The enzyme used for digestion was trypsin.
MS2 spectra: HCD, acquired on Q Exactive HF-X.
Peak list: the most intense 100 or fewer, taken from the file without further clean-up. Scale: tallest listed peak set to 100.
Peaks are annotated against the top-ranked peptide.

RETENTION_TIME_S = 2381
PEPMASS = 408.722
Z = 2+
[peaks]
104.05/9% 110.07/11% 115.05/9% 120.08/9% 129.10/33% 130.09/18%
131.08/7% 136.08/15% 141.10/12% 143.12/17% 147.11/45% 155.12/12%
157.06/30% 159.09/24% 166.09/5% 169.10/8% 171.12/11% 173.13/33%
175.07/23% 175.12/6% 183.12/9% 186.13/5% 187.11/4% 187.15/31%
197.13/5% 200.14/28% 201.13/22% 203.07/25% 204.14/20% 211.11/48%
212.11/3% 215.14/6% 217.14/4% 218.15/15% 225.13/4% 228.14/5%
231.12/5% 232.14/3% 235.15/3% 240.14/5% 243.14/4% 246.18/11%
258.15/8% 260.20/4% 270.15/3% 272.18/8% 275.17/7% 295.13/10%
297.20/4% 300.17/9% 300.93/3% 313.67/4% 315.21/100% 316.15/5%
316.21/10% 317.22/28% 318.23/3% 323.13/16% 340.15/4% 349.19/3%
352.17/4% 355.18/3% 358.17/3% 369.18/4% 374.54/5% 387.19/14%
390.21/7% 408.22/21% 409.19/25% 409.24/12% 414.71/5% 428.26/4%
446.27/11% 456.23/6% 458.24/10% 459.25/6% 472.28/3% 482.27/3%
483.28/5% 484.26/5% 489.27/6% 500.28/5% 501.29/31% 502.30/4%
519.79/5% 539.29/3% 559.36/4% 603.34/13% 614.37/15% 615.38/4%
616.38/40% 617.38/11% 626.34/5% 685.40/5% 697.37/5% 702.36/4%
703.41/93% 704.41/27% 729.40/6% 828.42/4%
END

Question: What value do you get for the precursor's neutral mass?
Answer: Result 815.429 Da; calc: (m/z − 1.00728) × 2.

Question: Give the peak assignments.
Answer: 147.11 y1 +K, 218.15 y2 +A, 315.21 y3 +P, 501.29 y4 +W, 614.37 y5 +L, 729.40 y6 +D, 203.07 b2 +SD, 316.15 b3 +L, 129.10 y1-H2O, 130.09 y1-NH3, 200.14 y2-H2O, 201.13 y2-NH3, 297.20 y3-H2O, 483.28 y4-H2O, 484.26 y4-NH3, 175.07 a2, 355.18 internal WPA, 159.09 imm. W, 316.21 y3 isotope, 615.38 y5 isotope

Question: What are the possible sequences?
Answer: SDLWPAK
Confidence in the match: 0.99
Probable second peptide in the scan: NIGIMAHVDAGK (3+), giving 204.14 y2, 228.14 b2, 275.17 y3, 390.21 y4, 489.27 y5, 626.34 y6, 697.37 y7, 828.42 y8